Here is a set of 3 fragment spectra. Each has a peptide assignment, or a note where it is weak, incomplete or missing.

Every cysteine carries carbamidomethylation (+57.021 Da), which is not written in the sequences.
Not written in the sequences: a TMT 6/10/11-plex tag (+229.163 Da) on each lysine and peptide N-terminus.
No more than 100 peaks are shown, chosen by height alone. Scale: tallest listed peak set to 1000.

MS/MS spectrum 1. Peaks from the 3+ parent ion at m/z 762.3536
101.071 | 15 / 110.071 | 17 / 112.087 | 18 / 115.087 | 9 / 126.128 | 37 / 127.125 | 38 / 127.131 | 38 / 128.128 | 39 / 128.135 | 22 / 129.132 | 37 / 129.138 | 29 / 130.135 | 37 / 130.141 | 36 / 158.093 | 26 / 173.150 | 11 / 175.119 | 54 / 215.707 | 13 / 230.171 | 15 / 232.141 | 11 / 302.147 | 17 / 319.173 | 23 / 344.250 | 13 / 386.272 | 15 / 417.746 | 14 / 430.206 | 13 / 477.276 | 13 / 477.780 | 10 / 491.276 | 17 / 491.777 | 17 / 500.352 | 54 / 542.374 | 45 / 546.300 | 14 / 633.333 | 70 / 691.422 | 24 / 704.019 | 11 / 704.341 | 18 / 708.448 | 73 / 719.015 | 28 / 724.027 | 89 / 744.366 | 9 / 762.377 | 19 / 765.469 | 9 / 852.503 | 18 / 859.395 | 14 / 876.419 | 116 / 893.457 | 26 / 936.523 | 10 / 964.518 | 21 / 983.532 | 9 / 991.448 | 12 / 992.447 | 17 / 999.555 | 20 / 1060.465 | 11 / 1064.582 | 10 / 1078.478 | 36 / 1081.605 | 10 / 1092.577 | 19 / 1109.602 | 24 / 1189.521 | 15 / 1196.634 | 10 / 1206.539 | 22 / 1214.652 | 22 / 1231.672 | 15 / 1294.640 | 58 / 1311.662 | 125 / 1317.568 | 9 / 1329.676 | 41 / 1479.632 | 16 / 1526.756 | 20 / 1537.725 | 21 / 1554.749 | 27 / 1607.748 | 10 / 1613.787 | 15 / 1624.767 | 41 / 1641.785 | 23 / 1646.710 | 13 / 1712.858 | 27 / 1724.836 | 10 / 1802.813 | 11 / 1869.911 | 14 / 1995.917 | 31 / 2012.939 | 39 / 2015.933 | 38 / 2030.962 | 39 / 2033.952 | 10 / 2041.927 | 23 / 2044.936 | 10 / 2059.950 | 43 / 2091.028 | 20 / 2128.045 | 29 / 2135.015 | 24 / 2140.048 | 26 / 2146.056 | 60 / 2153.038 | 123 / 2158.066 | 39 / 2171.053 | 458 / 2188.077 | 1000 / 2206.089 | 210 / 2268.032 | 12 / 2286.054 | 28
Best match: RRPS[+79.9663]GSEQSDNESVQSGR (fairly confident, 90%) / RRPSGS[+79.9663]EQSDNESVQSGR (doubtful, 10%)
Mods: phosphorylation on S4; Formula: C83[13C]4H147N31[15N]O38P; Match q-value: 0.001
Marked peaks under the best match: [(101.071, "imm Q"), (112.087, "imm R-NH3"), (126.128, "tag reporter"), (127.125, "tag reporter"), (127.131, "tag reporter"), (128.128, "tag reporter"), (128.135, "tag reporter"), (129.132, "tag reporter"), (129.138, "tag reporter"), (130.135, "tag reporter"), (130.141, "tag reporter"), (158.093, "y(1)-NH3"), (175.119, "y(1)"), (230.171, "whole tag"), (232.141, "y(2)"), (302.147, "y(3)-NH3"), (319.173, "y(3)"), (386.272, "b(1)"), (430.206, "y(4)-NH3"), (491.276, "b(7)-H3PO4++"), (491.777, "b(7)-H3PO4++ isotope"), (542.374, "b(2)"), (546.300, "y(5)"), (633.333, "y(6)"), (708.448, "b(4)-H3PO4"), (744.366, "y(7)-H2O"), (765.469, "b(5)-H3PO4"), (852.503, "b(6)-H3PO4"), (859.395, "y(8)-NH3"), (876.419, "y(8)"), (991.448, "y(9)"), (1060.465, "y(10)-H2O"), (1078.478, "y(10)"), (1109.602, "b(8)-H3PO4"), (1189.521, "y(11)-NH3"), (1196.634, "b(9)-H3PO4"), (1206.539, "y(11)"), (1311.662, "b(10)-H3PO4"), (1317.568, "y(12)-H2O"), (1479.632, "y(14)"), (1554.749, "b(12)-H3PO4"), (1641.785, "b(13)-H3PO4")]

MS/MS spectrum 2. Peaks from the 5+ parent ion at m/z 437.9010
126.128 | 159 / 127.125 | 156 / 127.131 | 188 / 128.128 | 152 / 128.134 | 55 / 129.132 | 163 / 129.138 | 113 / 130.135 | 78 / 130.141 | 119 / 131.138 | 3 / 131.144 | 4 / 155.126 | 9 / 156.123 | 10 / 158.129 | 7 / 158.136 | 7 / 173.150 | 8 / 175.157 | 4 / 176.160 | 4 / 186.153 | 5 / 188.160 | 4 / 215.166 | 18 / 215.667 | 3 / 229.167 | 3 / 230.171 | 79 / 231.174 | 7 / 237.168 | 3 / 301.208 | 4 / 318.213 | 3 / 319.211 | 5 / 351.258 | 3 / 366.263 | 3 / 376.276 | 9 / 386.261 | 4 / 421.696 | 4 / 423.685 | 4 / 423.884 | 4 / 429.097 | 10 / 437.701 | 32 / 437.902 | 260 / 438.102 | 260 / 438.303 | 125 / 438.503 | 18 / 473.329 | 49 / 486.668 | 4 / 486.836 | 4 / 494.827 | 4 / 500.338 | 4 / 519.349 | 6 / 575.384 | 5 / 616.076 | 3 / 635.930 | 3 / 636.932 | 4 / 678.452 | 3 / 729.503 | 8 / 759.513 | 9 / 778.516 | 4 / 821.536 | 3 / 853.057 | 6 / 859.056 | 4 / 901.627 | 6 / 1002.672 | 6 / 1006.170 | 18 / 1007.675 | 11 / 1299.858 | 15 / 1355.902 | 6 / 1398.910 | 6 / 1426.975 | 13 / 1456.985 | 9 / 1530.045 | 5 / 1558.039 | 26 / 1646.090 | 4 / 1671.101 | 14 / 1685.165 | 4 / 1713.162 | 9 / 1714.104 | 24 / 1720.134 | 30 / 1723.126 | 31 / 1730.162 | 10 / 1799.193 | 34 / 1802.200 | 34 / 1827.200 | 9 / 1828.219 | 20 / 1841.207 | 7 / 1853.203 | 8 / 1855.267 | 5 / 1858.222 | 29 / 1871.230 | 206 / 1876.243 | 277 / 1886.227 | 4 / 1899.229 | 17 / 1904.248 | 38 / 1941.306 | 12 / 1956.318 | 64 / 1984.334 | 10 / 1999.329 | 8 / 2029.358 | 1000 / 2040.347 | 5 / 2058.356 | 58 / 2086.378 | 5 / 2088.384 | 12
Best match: TAKPKAAKPK (tentative, 60%)
Marked peaks: [(126.128, "tag reporter"), (127.125, "tag reporter"), (127.131, "tag reporter"), (128.128, "tag reporter"), (128.134, "tag reporter"), (129.132, "tag reporter"), (129.138, "tag reporter"), (130.135, "tag reporter"), (130.141, "tag reporter"), (131.138, "tag reporter"), (131.144, "tag reporter"), (230.171, "whole tag"), (231.174, "whole tag isotope"), (237.168, "y(2)++"), (301.208, "y(4)+++"), (376.276, "y(1)"), (437.902, "parent^5"), (438.102, "parent^5 isotope"), (438.303, "parent^5 2nd isotope"), (438.503, "parent^5 3rd isotope"), (473.329, "y(2)"), (486.836, "y(5)++"), (678.452, "b(7)++"), (759.513, "b(3)"), (901.627, "y(4)"), (1355.902, "b(7)"), (1426.975, "y(7)"), (1685.165, "a(8)"), (1713.162, "b(8)"), (1855.267, "y(9)")]

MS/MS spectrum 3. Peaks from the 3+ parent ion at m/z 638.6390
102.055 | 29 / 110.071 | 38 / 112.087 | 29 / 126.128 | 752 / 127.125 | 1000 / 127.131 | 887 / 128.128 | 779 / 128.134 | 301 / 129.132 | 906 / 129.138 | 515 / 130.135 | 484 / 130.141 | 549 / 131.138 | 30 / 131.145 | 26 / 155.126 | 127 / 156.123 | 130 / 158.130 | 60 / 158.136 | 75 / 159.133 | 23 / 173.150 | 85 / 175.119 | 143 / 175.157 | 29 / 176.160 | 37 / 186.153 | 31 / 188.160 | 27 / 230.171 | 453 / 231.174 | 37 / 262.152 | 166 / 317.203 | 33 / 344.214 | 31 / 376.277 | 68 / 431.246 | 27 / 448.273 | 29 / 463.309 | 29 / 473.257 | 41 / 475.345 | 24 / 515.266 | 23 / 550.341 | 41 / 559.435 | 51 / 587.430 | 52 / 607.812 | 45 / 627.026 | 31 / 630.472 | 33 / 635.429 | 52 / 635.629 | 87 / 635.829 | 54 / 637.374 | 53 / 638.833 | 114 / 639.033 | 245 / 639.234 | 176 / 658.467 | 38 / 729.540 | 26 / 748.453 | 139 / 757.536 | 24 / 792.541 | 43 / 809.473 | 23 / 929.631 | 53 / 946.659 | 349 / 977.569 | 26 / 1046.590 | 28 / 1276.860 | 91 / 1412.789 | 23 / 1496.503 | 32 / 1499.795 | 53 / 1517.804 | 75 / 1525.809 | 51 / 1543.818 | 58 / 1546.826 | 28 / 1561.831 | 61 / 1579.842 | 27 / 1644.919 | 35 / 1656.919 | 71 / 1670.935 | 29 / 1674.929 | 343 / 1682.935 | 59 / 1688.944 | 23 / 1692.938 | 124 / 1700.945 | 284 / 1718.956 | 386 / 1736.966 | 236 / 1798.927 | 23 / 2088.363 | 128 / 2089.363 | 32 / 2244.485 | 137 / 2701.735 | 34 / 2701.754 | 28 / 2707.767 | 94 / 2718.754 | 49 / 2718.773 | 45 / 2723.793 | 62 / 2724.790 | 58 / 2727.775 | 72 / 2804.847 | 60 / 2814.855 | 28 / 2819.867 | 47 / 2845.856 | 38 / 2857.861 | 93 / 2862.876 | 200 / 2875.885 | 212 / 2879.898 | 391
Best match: SS[+79.9663]SVT[+79.9663]SIDKESR (doubtful, 30%) / SSS[+79.9663]VT[+79.9663]SIDKESR (doubtful, 25%) / SSS[+79.9663]VTS[+79.9663]IDKESR (doubtful, 15%) / SS[+79.9663]SVTS[+79.9663]IDKESR (doubtful, 15%)
Marked peaks under the best match: [(102.055, "imm E"), (112.087, "imm R-NH3"), (126.128, "tag reporter"), (127.125, "tag reporter"), (127.131, "tag reporter"), (128.128, "tag reporter"), (128.134, "tag reporter"), (129.132, "tag reporter"), (129.138, "tag reporter"), (130.135, "tag reporter"), (130.141, "tag reporter"), (131.138, "tag reporter"), (131.145, "tag reporter"), (175.119, "y(1)"), (230.171, "whole tag"), (231.174, "whole tag isotope"), (262.152, "y(2)"), (317.203, "b(1)"), (473.257, "b(3)-H3PO4"), (748.453, "y(4)")]

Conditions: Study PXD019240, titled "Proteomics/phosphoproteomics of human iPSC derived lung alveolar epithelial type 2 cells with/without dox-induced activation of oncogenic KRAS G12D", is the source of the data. Species of origin: Homo sapiens. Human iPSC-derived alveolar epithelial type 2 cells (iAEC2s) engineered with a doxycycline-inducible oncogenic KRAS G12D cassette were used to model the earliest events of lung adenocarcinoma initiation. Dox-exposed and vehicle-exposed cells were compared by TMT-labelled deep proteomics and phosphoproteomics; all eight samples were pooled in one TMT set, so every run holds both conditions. The proteins had been digested by trypsin. Mass spectrometer used: Q Exactive HF-X. Fragment peaks have been charge-reduced to 1+ wherever their charge could be determined.